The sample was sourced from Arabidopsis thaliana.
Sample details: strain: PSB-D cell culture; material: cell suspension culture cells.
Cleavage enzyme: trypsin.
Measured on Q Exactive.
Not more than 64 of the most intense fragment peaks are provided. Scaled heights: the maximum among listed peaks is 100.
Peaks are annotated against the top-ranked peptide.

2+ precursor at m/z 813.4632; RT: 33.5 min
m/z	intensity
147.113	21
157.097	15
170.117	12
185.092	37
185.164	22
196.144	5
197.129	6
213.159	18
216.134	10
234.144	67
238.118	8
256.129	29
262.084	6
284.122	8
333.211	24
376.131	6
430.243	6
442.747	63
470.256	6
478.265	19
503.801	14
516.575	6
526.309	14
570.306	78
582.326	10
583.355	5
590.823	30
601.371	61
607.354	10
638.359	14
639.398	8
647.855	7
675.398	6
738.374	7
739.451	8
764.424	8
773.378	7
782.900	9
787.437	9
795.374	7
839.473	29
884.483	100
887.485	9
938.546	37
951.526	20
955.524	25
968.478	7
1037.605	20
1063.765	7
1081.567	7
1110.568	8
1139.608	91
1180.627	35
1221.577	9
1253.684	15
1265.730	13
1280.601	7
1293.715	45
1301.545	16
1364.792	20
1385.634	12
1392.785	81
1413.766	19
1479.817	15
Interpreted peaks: 147.113 [y1]; 185.164 [a2]; 213.159 [b2]; 216.134 [y2-H2O]; 234.144 [y2]; 333.211 [y3]; 470.256 [b5]; 583.355 [b6]; 590.823 [b11++]; 607.354 [y11++]; 638.359 [b12-H2O++]; 675.398 [y6]; 739.451 [b7]; 887.485 [y8]; 951.526 [b9]; 1180.627 [b11]; 1293.715 [b12]; 1364.792 [a13]; 1392.785 [b13]; 1413.766 [y13]; 1479.817 [b14]
Rank 1: VIAEGLRPDQTLVSK
ID confidence: confident
Chemical formula: C71H124N20O23; Precursor error: -1.8 ppm; Share of listed intensity explained: 36%; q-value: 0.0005; Observed mass: 1624.912 Da